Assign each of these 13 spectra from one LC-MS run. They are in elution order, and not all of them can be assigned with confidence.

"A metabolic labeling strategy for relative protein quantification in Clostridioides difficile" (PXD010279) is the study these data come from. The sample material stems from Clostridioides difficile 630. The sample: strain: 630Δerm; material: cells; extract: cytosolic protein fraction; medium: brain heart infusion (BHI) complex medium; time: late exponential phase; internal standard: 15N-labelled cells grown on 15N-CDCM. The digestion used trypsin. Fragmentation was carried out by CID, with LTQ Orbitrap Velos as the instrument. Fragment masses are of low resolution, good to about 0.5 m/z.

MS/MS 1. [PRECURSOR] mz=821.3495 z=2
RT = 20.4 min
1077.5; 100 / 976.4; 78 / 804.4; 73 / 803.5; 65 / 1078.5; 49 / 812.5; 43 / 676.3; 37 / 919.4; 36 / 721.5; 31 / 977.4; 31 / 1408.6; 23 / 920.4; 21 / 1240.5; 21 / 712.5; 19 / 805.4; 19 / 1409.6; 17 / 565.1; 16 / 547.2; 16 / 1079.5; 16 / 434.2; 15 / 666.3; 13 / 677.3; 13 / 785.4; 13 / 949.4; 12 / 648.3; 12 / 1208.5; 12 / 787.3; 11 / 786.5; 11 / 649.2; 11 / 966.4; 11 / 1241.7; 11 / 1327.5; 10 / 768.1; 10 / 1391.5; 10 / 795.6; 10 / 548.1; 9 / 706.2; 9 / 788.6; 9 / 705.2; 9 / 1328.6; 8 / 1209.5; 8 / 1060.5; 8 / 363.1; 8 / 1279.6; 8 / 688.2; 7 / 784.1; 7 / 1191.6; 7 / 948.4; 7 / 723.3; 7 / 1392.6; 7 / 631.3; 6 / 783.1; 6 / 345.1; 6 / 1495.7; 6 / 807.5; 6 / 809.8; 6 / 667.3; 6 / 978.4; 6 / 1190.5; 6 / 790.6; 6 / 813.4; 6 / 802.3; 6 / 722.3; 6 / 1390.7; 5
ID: AENSYTGN[Deamidated]QNQAESK (75%); else AENSYTGNQ[Deamidated]NQAESK (15%); else AENSYTGNQNQ[Deamidated]AESK (5%)
Too few site-determining ions to place the modification firmly.
Protein's organism: Clostridioides difficile; Precursor neutral mass: 1640.684 Da
Annotated peaks under the best match:
345.1  y3-H2O
363.1  y3
434.2  y4
547.2  b5-H2O
565.1  b5
648.3  b6-H2O
666.3  b6
667.3  b6 13C
676.3  y6
677.3  y6 13C
705.2  b7-H2O
706.2  b7-NH3
712.5  y13-H2O 2+
721.5  y13 2+
723.3  b7
787.3  y7-NH3
804.4  y7
805.4  y7 13C
812.5  p-H2O 2+
919.4  y8
920.4  y8 13C
948.4  b9-H2O
949.4  b9-NH3
966.4  b9
976.4  y9
977.4  y9 13C
1060.5  y10-NH3
1077.5  y10
1078.5  y10 13C
1190.5  b11-H2O
1208.5  b11
1209.5  b11 13C
1240.5  y11
1241.7  y11 13C
1279.6  b12
1327.5  y12
1328.6  y12 13C
1390.7  b13-H2O
1391.5  b13-NH3
1392.6  b13-NH3 13C
1408.6  b13
1409.6  b13 13C
1495.7  b14

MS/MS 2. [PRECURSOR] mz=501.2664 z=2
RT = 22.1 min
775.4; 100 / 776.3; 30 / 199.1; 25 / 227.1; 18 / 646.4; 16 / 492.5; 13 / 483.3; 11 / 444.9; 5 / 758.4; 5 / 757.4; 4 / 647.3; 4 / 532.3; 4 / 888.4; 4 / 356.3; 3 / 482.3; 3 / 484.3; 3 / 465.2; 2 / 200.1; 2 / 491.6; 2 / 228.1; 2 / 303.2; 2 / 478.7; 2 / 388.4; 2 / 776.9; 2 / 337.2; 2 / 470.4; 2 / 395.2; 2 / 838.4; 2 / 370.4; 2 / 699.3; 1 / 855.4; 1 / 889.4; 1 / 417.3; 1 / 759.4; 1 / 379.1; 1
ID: LIENN[Deamidated]NGVK (50%); else LIENNN[Deamidated]GVK (45%)
Too few site-determining ions to place the modification firmly.
Protein's organism: Clostridioides difficile; Precursor neutral mass: 1000.518 Da
Annotated peaks under the best match:
199.1  a2
227.1  b2
303.2  y3
356.3  b3
444.9  y8 2+
492.5  p-H2O 2+
532.3  y5
646.4  y6
647.3  y6 13C
699.3  b6
757.4  y7-H2O
758.4  y7-NH3
759.4  y7-NH3 13C
775.4  y7
776.3  y7 13C
888.4  y8
889.4  y8 13C

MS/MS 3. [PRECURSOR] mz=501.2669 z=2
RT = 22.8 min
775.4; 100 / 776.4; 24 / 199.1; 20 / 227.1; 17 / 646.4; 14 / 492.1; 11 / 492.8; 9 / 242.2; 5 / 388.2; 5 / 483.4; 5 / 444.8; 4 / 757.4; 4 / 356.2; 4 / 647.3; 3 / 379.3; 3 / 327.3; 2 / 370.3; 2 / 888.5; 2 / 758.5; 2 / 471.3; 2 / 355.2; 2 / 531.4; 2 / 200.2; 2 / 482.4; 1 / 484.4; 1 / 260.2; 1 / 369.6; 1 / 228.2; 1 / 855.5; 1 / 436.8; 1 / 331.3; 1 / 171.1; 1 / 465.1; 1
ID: LIEN[Deamidated]NNGVK (90%); else LIENNN[Deamidated]GVK (10%)
Too few site-determining ions to place the modification firmly.
Mass error: +0.3 ppm; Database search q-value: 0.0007; Protein's organism: Clostridioides difficile; Precursor neutral mass: 1000.519 Da
Annotated peaks under the best match:
199.1  a2
227.1  b2
356.2  b3
379.3  y7-H2O 2+
388.2  y7 2+
444.8  y8 2+
471.3  b4
492.1  p-H2O 2+
646.4  y6
647.3  y6 13C
757.4  y7-H2O
758.5  y7-H2O 13C
775.4  y7
776.4  y7 13C

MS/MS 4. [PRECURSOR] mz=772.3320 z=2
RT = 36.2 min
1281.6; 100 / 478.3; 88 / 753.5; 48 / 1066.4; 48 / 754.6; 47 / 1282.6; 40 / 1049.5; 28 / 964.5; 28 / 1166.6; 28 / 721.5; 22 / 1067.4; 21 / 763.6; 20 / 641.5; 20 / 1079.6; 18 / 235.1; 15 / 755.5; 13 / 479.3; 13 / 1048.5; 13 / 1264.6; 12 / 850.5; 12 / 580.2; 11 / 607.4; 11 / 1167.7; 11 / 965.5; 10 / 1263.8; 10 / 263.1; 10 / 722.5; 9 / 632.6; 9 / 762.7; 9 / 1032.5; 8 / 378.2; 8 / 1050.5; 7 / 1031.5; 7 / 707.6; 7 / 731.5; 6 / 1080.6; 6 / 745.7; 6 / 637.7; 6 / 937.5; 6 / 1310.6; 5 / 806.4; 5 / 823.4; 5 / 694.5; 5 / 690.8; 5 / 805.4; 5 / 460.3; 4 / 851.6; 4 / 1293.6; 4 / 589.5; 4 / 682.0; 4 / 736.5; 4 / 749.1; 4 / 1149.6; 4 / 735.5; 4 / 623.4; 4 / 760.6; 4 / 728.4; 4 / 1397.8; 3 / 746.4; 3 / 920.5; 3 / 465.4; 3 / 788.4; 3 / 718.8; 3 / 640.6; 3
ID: YVDSN[Deamidated]NENEPFSK (95%)
Mass error: +1.3 ppm; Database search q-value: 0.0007; Protein's organism: Clostridioides difficile; Precursor neutral mass: 1542.649 Da
Annotated peaks:
235.1  a2
378.2  b3
460.3  y4-H2O
465.4  b4
478.3  y4
479.3  y4 13C
580.2  b5
589.5  y5-H2O
607.4  y5
632.6  y11-H2O 2+
641.5  y11 2+
694.5  b6
721.5  y6
722.5  y6 13C
763.6  p-H2O 2+
805.4  b7-H2O
806.4  b7-NH3
823.4  b7
850.5  y7
851.6  y7 13C
920.5  b8-NH3
937.5  b8
964.5  y8
965.5  y8 13C
1048.5  b9-H2O
1049.5  b9-NH3
1050.5  b9-NH3 13C
1066.4  b9
1067.4  b9 13C
1079.6  y9
1080.6  y9 13C
1149.6  y10-NH3
1166.6  y10
1167.7  y10 13C
1264.6  y11-NH3
1281.6  y11
1282.6  y11 13C
1293.6  b11-NH3
1310.6  b11
1397.8  b12

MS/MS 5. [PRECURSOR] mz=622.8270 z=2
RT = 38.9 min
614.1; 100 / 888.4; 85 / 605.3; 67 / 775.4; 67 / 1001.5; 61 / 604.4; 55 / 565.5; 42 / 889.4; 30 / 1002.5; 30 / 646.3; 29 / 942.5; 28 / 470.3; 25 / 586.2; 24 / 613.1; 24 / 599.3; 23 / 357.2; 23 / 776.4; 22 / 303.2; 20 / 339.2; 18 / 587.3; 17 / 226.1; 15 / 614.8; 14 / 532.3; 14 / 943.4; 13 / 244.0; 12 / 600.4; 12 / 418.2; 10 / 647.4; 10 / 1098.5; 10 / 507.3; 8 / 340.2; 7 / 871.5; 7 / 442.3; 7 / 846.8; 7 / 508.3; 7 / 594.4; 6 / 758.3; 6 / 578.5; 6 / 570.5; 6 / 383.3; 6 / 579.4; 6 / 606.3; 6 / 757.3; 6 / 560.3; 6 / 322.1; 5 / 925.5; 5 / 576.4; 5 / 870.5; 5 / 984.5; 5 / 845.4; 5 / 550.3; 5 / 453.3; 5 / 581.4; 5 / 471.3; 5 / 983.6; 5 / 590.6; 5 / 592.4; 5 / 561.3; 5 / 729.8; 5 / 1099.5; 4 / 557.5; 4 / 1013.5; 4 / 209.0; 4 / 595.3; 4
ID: DKLIENNN[Deamidated]GVK (99%)
Mass error: -1.1 ppm; Protein's organism: Clostridioides difficile; Precursor neutral mass: 1243.639 Da
Annotated peaks:
226.1  b2-H2O
244.0  b2
303.2  y3
339.2  b3-H2O
357.2  b3
418.2  y4
442.3  a4
453.3  b4-NH3
470.3  b4
471.3  b4 13C
532.3  y5
565.5  y10 2+
581.4  b5-H2O
599.3  b5
600.4  b5 13C
614.1  p-H2O 2+
614.8  p-NH3 2+
646.3  y6
647.4  y6 13C
757.3  y7-H2O
758.3  y7-NH3
775.4  y7
776.4  y7 13C
870.5  y8-H2O
888.4  y8
889.4  y8 13C
925.5  b8-NH3
942.5  b8
943.4  b8 13C
983.6  y9-H2O
984.5  y9-NH3
1001.5  y9
1002.5  y9 13C
1098.5  b10
1099.5  b10 13C

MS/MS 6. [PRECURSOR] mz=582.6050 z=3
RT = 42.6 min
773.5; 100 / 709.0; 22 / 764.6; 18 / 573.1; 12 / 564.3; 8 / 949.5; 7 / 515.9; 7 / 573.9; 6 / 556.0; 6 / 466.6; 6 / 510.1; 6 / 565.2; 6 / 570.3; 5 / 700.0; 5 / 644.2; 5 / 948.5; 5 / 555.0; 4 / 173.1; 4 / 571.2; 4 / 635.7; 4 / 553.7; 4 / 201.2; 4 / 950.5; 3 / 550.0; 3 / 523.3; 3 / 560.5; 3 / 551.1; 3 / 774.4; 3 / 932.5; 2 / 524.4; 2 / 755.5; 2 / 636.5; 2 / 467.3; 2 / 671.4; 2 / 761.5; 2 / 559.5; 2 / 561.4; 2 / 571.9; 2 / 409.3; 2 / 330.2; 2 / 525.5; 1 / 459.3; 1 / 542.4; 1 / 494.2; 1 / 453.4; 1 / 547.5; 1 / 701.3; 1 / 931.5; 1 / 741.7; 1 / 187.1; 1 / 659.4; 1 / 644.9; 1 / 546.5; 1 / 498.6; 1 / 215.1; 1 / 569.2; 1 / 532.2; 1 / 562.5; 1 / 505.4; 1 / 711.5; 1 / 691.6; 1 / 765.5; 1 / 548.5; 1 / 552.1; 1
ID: SLEEQNLN[Deamidated]DHM[Oxidation]TGIK (95%)
Mass error: -0.3 ppm; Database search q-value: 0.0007; Protein's organism: Clostridioides difficile; Precursor neutral mass: 1744.793 Da
Annotated peaks:
173.1  a2
201.2  b2
466.6  y8 2+
570.3  b5-NH3
644.2  y11 2+
709.0  y12 2+
764.6  y13-H2O 2+
773.5  y13 2+
932.5  y8

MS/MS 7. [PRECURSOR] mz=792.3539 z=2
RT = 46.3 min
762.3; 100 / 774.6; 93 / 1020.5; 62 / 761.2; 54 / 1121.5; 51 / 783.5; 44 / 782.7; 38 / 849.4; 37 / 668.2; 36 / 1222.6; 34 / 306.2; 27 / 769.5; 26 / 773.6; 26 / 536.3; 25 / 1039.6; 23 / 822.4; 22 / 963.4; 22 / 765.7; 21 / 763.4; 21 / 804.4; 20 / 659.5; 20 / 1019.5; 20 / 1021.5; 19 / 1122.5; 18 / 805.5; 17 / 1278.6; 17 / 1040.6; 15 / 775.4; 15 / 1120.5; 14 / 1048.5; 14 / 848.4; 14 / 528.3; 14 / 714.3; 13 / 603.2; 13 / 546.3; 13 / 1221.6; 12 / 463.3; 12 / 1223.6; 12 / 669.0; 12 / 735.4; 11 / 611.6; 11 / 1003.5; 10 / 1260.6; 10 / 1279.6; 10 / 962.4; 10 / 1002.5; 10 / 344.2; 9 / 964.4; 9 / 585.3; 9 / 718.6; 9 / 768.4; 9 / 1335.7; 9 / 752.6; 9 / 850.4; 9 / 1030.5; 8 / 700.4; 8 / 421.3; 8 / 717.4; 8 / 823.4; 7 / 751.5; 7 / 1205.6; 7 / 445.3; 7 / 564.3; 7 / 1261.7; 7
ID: FTLTTGNSPEN[Deamidated]DMR (98%)
Mass error: -0.1 ppm; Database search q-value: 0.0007; Protein's organism: Clostridioides difficile; Precursor neutral mass: 1582.693 Da
Annotated peaks:
306.2  y2
344.2  b3-H2O
421.3  y3
445.3  b4-H2O
463.3  b4
536.3  y4
546.3  b5-H2O
564.3  b5
668.2  y12 2+
717.4  b7-H2O
735.4  b7
762.3  y6
763.4  y6 13C
783.5  p-H2O 2+
804.4  b8-H2O
822.4  b8
823.4  b8 13C
849.4  y7
850.4  y7 13C
963.4  y8
964.4  y8 13C
1002.5  y9-H2O
1020.5  y9
1021.5  y9 13C
1030.5  b10-H2O
1048.5  b10
1121.5  y10
1122.5  y10 13C
1205.6  y11-NH3
1222.6  y11
1223.6  y11 13C
1260.6  b12-H2O
1278.6  b12
1279.6  b12 13C
1335.7  y12

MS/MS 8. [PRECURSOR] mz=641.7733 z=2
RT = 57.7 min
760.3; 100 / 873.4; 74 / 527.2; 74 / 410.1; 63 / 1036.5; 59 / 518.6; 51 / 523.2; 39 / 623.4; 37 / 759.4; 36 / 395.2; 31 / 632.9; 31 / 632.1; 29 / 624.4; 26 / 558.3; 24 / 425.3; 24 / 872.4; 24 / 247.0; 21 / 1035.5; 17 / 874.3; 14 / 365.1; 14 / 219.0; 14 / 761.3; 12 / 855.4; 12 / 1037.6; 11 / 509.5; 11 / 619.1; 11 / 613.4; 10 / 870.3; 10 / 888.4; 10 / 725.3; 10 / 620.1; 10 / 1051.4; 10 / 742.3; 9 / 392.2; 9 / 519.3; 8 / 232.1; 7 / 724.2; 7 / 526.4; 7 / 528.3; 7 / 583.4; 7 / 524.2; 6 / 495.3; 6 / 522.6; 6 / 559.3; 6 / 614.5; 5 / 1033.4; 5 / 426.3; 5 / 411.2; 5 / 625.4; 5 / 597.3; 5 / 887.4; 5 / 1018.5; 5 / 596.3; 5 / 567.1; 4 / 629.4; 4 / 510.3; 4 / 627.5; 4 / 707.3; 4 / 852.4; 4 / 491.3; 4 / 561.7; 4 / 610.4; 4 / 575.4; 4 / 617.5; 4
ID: DMYLN[Deamidated]SYYGR (90%)
Mass error: -1.2 ppm; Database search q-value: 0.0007; Protein's organism: Clostridioides difficile; Precursor neutral mass: 1281.532 Da
Annotated peaks:
219.0  a2
232.1  y2
247.0  b2
392.2  b3-H2O
395.2  y3
410.1  b3
411.2  b3 13C
495.3  a4
518.6  y8 2+
523.2  b4
524.2  b4 13C
558.3  y4
559.3  y4 13C
632.9  p-H2O 2+
707.3  b6-H2O
725.3  b6
742.3  y6-H2O
760.3  y6
761.3  y6 13C
855.4  y7-H2O
870.3  b7-H2O
873.4  y7
874.3  y7 13C
888.4  b7
1018.5  y8-H2O
1033.4  b8-H2O
1036.5  y8
1037.6  y8 13C
1051.4  b8

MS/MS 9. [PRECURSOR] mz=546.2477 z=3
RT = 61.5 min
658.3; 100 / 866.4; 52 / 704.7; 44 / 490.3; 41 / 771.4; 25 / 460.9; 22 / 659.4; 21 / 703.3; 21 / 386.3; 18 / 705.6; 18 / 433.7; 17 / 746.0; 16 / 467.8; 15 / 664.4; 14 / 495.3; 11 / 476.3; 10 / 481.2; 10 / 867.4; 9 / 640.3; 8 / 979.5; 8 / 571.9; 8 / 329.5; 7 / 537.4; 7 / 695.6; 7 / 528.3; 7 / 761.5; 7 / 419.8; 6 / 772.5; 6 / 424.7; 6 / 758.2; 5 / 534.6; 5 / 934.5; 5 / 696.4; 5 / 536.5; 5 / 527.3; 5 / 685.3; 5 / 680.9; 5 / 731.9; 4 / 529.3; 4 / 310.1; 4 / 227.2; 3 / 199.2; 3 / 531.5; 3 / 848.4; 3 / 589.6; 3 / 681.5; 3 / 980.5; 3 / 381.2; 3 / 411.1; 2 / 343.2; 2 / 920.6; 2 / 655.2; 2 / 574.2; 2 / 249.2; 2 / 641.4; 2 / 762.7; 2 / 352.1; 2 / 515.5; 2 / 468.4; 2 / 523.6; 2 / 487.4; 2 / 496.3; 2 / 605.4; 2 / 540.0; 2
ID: N[Deamidated]HYASEYIYNAYK (98%)
Mass error: +0.4 ppm; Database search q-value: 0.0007; Protein's organism: Clostridioides difficile; Precursor neutral mass: 1635.721 Da
Annotated peaks:
310.1  y2
352.1  b6 2+
381.2  y3
386.3  y6 2+
433.7  b7 2+
467.8  y7 2+
481.2  b8-H2O 2+
490.3  b8 2+
495.3  y4
496.3  y4 13C
571.9  b9 2+
574.2  b5
640.3  y5-H2O
658.3  y5
659.4  y5 13C
664.4  b11 2+
685.3  b6-H2O
703.3  b6
746.0  b12 2+
761.5  y12 2+
771.4  y6
772.5  y6 13C
848.4  b7-H2O
866.4  b7
867.4  b7 13C
934.5  y7
979.5  b8
980.5  b8 13C

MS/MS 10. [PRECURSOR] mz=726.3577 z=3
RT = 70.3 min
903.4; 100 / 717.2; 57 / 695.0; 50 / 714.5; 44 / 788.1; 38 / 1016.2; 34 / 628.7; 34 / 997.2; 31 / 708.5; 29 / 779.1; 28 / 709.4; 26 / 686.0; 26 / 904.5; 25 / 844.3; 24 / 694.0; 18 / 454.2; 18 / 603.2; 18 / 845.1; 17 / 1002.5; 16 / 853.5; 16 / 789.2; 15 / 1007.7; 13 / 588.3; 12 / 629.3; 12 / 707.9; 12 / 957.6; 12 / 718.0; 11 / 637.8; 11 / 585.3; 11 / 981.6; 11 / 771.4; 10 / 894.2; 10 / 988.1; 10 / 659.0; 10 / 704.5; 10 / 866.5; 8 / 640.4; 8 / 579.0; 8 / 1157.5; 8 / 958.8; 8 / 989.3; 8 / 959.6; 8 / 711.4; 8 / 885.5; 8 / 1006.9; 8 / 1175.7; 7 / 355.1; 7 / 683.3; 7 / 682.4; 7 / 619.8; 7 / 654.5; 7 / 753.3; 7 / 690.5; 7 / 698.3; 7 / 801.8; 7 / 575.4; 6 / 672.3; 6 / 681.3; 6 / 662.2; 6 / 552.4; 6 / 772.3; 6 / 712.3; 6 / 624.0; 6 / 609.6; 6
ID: ENEVMSVGLDTVN[Deamidated]NVESLVK (75%); else ENEVMSVGLDTVNN[Deamidated]VESLVK (20%)
Too few site-determining ions to place the modification firmly.
Precursor neutral mass: 2176.051 Da
Annotated peaks under the best match:
355.1  b3-H2O
454.2  b4-H2O
552.4  y10 2+
575.4  y5
588.3  b11 2+
603.2  b5
628.7  b12-H2O 2+
637.8  b12 2+
662.2  a6
672.3  b6-H2O
695.0  y13 2+
771.4  y7-NH3 or b7-H2O
788.1  y15 2+
801.8  b15 2+
853.5  y16 2+
866.5  b16 2+
903.4  y8
904.5  y8 13C
957.6  b18-H2O 2+
1002.5  y9
1006.9  b19-H2O 2+
1016.2  b19 2+

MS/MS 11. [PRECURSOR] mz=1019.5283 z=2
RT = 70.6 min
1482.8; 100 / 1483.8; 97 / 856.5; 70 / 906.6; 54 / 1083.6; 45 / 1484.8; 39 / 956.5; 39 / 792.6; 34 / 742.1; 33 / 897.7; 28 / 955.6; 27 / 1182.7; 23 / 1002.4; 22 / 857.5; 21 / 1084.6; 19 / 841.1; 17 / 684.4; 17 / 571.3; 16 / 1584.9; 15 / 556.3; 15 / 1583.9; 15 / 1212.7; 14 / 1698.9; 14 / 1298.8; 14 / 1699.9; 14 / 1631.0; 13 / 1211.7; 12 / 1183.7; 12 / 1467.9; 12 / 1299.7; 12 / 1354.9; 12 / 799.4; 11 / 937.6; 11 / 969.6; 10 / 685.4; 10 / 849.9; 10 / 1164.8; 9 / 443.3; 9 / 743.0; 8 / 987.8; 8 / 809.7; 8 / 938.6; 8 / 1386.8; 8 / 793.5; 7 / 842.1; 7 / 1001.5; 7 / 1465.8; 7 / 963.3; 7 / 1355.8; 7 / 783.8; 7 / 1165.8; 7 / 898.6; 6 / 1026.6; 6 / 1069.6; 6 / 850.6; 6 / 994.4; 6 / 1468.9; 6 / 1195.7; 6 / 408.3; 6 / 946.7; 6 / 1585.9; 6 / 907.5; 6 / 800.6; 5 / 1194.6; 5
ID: ILIN[Deamidated]TPSSQGGIGDLYNFK (85%); else ILINTPSSQ[Deamidated]GGIGDLYNFK (10%)
Too few site-determining ions to place the modification firmly.
Mass error: +0.1 ppm; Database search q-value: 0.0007; Protein's organism: Clostridioides difficile; Precursor neutral mass: 2037.042 Da
Annotated peaks under the best match:
408.3  y3
556.3  b5
571.3  y4
684.4  y5
742.1  y14 2+
792.6  y15 2+
799.4  y6
800.6  y6 13C
841.1  y16-H2O 2+
849.9  y16 2+
856.5  y7
857.5  y7 13C
897.7  y17-H2O 2+
906.6  y17 2+
955.6  b9
963.3  y18 2+
969.6  y8
994.4  b10-H2O
1026.6  y9
1069.6  b11
1083.6  y10
1084.6  y10 13C
1182.7  b12
1183.7  b12 13C
1194.6  y11-NH3
1211.7  y11
1298.8  y12
1299.7  y12 13C
1465.8  y14-NH3
1467.9  b15
1468.9  b15 13C
1482.8  y14
1483.8  y14 13C
1583.9  y15
1584.9  y15 13C
1631.0  b16
1698.9  y16
1699.9  y16 13C

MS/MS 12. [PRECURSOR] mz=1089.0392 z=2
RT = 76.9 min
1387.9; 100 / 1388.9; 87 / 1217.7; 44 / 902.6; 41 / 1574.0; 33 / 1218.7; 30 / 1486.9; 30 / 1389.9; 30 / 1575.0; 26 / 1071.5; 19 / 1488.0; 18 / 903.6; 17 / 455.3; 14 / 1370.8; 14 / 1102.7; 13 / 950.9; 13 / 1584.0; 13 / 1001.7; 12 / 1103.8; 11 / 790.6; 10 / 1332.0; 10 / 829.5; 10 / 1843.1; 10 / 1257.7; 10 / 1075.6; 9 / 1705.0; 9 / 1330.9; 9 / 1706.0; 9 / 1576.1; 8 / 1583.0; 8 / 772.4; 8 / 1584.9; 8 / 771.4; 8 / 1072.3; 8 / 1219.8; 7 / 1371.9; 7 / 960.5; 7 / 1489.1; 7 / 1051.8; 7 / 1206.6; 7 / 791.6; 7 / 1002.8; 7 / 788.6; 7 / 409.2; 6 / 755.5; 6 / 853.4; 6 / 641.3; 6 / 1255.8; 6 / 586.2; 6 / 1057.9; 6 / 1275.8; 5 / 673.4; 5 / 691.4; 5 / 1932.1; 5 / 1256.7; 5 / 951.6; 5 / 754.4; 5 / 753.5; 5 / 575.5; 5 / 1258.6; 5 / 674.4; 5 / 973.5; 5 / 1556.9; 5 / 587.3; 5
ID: EN[Deamidated]EVMSVGLDTVNNVESLVK (90%)
Mass error: +3.2 ppm; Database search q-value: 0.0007; Precursor neutral mass: 2176.064 Da
Annotated peaks:
455.3  b4-H2O
575.5  y5
586.2  b5-H2O
673.4  b6-H2O
691.4  b6
772.4  b7-H2O
788.6  y7
790.6  b7
791.6  b7 13C
829.5  b8-H2O
902.6  y8
903.6  y8 13C
960.5  b9
1001.7  y9
1002.8  y9 13C
1075.6  b10
1102.7  y10
1103.8  y10 13C
1217.7  y11
1218.7  y11 13C
1257.7  b12-H2O
1275.8  b12
1330.9  y12
1370.8  y13-NH3
1387.9  y13
1388.9  y13 13C
1486.9  y14
1488.0  y14 13C
1556.9  y15-NH3
1574.0  y15
1575.0  y15 13C
1705.0  y16
1706.0  y16 13C
1932.1  b18

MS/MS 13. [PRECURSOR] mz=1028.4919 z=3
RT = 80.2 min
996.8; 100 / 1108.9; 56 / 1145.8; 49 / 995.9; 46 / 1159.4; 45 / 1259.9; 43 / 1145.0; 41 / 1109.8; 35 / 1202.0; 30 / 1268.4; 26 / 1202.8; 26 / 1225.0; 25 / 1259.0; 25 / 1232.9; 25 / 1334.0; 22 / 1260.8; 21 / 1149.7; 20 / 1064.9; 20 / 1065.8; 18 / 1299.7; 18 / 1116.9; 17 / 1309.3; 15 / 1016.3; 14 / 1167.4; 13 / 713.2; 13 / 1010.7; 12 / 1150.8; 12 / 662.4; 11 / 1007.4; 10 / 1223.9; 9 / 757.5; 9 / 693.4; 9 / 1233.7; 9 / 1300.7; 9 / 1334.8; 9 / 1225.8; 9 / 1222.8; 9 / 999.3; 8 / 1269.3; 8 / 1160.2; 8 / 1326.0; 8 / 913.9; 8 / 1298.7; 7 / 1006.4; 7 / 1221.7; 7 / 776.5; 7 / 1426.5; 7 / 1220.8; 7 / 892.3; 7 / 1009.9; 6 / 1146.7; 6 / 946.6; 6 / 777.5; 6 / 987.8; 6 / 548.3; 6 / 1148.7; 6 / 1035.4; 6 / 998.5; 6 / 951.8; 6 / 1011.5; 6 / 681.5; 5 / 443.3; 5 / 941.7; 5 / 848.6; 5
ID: DLGMMAM[Oxidation]TYGNVYVAQVAMGADKNQFIK as its M+1 isotope (30%); else DLGMM[Oxidation]AMTYGNVYVAQVAMGADKNQFIK as its M+1 isotope (25%); else DLGMMAMTYGNVYVAQVAM[Oxidation]GADKNQFIK as its M+1 isotope (15%); else DLGM[Oxidation]MAMTYGNVYVAQVAMGADKNQFIK as its M+1 isotope (10%)
Too few site-determining ions to place the modification firmly.
Protein's organism: Clostridioides difficile; Precursor neutral mass: 3082.454 Da (M+1 peak)
Annotated peaks under the best match:
548.3  b5
941.7  y17 2+
998.5  y18 2+
1108.9  y20 2+
1159.4  y21 2+
1222.8  y11
1232.9  y22 2+
1268.4  y23 2+
1334.0  y24 2+